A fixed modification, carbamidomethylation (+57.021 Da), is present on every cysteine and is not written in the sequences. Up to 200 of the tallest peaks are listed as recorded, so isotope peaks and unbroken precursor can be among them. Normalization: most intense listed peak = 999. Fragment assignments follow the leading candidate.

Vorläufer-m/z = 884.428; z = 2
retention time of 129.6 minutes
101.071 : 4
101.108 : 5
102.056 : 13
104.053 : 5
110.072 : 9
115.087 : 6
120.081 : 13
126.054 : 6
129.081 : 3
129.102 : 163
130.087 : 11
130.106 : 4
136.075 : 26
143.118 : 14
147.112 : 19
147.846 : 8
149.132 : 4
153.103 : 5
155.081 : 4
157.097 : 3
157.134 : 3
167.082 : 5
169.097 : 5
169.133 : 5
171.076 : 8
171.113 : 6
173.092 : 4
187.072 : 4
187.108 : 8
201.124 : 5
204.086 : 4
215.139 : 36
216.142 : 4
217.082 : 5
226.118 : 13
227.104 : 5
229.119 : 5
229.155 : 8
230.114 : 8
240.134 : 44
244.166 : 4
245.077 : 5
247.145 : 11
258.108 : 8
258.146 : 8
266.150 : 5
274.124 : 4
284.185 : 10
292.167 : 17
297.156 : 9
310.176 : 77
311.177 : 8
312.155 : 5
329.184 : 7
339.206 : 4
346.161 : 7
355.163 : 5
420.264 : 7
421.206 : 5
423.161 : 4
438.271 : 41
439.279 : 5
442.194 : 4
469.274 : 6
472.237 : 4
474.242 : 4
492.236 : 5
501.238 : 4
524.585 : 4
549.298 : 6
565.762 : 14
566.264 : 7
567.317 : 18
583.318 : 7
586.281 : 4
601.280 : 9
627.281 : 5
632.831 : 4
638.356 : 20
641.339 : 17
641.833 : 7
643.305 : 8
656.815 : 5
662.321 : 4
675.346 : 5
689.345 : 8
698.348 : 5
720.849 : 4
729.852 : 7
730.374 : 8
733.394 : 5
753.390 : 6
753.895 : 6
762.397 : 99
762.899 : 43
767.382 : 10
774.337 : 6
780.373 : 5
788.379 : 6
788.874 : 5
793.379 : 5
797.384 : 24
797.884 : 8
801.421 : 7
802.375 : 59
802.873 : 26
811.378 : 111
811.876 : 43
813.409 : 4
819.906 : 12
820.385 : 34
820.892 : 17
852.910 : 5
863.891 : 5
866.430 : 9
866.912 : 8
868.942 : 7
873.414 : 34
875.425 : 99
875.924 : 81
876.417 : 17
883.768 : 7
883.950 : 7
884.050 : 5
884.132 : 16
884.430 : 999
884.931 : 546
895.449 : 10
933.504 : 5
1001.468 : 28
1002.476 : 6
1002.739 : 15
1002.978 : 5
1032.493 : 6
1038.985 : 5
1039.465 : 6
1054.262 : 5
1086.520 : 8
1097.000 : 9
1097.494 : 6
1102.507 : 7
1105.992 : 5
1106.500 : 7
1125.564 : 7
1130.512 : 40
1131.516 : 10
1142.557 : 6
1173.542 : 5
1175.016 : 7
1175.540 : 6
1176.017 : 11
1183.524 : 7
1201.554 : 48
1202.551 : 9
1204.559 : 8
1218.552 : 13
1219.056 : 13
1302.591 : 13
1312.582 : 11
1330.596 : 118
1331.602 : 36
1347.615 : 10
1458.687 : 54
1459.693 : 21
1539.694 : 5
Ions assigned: y1 147.112; y2 310.176; y3 438.271; y4 567.317; y5 638.356; y6 767.382; y7 895.449; y9 1125.564; y10++ 641.339; y12++ 762.397; y13++ 819.906; b2 245.077; b5 643.305; b6 774.337; b7 873.414; b8 1001.468; b8++ 501.238; b9 1130.512; b9++ 565.762; b10 1201.554; b10++ 601.280; b11 1330.596; b12 1458.687; b12++ 729.852; b13++ 811.378; y1-H2O 129.102; y1-NH3 130.087; y2-H2O 292.167; y3-H2O 420.264; y4-H2O 549.298; y10-NH3++ 632.831; y12-H2O++ 753.390; b8-H2O++ 492.236; b10-H2O 1183.524; b11-H2O 1312.582; b12-H2O++ 720.849; b13-H2O++ 802.375; a1 102.056; a2 217.082; precursor-H2O++ 875.425; precursor++ 884.430; internal DI-CO 201.124; internal DI 229.119; internal QE-CO 230.114; internal EK-H2O 240.134; internal QE 258.108; internal EK 258.146; internal AEK 329.184; internal EKY 421.206; imm. Q 101.071; imm. K 101.108; imm. M 104.053; imm. Y 136.075; y1-H2O M+1 130.106; y2 M+1 311.177; y3 M+1 439.279; b9++ M+1 566.264; y12-H2O++ M+1 753.895; y12++ M+1 762.899; b13-H2O++ M+1 802.873; b13++ M+1 811.876; precursor-H2O++ M+1 875.924; precursor++ M+1 884.931; b8 M+1 1002.476; b9 M+1 1131.516; b10 M+1 1202.551; b11 M+1 1331.602; b12 M+1 1459.693
Best candidate: EDIERMVQEAEKYK, confident, 99%
Modified residues: none; Formula: C75H122N20O27S; Explained intensity: 81%; Backbone bonds with an ion: 12 of 13; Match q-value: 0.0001; Protein's organism: Homo sapiens; Order not shown by the fragments: I3-E4

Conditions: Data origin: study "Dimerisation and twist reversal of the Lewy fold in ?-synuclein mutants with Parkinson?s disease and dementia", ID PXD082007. The sample comes from Homo sapiens. Sample conditions: material: brain; extract: sarkosyl-insoluble fraction; method: label-free LC-MS/MS, Q Exactive Plus. Digested with trypsin. Fragmentation was done with HCD.